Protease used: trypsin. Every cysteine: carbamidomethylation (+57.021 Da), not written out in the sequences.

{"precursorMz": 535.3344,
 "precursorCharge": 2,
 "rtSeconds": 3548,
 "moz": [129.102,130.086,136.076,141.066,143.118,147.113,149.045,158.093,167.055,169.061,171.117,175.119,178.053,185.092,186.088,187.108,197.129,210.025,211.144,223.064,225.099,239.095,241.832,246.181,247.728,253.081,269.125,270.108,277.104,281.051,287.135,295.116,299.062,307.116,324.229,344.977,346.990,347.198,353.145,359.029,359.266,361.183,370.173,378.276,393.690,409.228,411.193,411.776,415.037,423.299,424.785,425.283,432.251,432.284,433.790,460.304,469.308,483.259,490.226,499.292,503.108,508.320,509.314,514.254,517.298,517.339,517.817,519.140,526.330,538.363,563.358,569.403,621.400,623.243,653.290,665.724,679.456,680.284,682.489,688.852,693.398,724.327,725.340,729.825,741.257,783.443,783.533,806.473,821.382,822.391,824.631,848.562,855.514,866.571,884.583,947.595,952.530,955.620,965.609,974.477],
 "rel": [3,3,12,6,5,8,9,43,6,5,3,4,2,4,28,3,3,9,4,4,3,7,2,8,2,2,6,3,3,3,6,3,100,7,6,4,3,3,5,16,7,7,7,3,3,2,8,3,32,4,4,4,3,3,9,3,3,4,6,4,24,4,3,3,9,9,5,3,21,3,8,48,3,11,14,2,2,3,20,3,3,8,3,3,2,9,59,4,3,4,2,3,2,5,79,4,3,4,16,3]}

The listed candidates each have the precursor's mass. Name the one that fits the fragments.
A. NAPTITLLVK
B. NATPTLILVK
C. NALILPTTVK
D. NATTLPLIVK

The answer is D. In terms of matched b and y ions, the counts are 6 for A, 8 for B, 5 for C and 10 for D.

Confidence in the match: 99%
What each peak is:
129.102 → y1-H2O
130.086 → y1-NH3
147.113 → y1
158.093 → a2
169.061 → b2-NH3
186.088 → b2
211.144 → internal LP
246.181 → y2
269.125 → b3-H2O
270.108 → b3-NH3
287.135 → b3
324.229 → internal LPL
359.266 → y3
370.173 → b4-H2O
423.299 → internal PLIV
433.790 → y8-H2O++
469.308 → y9-H2O++
483.259 → b5-H2O
526.330 → parent-H2O++
569.403 → y5
682.489 → y6
693.398 → b7-H2O
783.533 → y7
806.473 → b8-H2O
866.571 → y8-H2O
884.583 → y8
955.620 → y9